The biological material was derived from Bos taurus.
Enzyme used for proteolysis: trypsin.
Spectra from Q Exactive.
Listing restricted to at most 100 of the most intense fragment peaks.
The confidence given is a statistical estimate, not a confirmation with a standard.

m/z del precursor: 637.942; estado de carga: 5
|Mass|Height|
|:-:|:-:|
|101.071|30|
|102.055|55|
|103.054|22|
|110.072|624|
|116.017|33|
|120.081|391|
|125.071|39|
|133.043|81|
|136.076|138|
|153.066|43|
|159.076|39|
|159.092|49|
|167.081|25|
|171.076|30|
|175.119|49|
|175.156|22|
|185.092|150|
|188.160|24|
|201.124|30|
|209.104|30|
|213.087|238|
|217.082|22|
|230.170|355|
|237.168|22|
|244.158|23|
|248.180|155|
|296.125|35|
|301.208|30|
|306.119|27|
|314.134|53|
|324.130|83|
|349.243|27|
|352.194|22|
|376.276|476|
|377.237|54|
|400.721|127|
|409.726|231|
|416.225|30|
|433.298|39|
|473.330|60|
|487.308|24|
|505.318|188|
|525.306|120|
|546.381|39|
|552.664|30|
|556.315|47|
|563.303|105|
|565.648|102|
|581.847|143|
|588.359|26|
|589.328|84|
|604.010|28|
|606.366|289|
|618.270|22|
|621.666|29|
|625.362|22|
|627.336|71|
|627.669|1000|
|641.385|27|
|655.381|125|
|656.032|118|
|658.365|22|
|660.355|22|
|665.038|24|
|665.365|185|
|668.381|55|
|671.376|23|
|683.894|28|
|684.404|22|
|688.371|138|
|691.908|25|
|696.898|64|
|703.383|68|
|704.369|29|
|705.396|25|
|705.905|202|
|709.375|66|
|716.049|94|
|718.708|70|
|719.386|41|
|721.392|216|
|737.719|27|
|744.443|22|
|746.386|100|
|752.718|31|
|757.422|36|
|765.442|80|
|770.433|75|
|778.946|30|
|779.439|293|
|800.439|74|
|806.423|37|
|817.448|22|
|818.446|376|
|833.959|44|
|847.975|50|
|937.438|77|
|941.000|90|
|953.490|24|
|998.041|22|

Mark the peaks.
376.276 (y1), 505.318 (y2), 606.366 (y3), 721.392 (y4), 818.446 (y5), 409.726 (y5^2), 746.386 (y11^2), 301.208 (b1), 563.303 (b3), 525.306 (b5^2), 581.847 (b6^2), 655.381 (b7^2), 705.905 (b8^2), 779.439 (b9^2), 847.975 (b10^2), 565.648 (b10^3), 589.328 (b11^3), 941.000 (b12^2), 627.669 (b12^3), 665.365 (b13^3), 718.708 (b14^3), 487.308 (y2-H2O), 244.158 (y2-H2O^2), 588.359 (y3-H2O), 703.383 (y4-H2O), 704.369 (y4-NH3), 352.194 (y4-H2O^2), 800.439 (y5-H2O), 400.721 (y5-H2O^2), 696.898 (b8-H2O^2), 770.433 (b9-H2O^2), 185.092 (int. PD-CO), 209.104 (int. HA), 213.087 (int. PD), 217.082 (int. DT), 296.125 (int. PDT-H2O), 314.134 (int. PDT), 324.130 (int. HAD), 102.055 (immonium E), 110.072 (immonium H), 120.081 (immonium F), 133.043 (immonium C(cam)), 230.170 (whole tag)

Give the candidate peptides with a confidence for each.
(tmt)-AFDEK(tmt)LFTFHADIC(cam)TLPDTEK(tmt), probability 0.99

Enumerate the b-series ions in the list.
b1, b3, b5, b6, b7, b8, b9, b10, b11, b12, b13 and b14.

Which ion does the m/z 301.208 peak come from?
The ion b1 gives the peak at m/z 301.208; it corresponds to the first residue (A), charge 1+.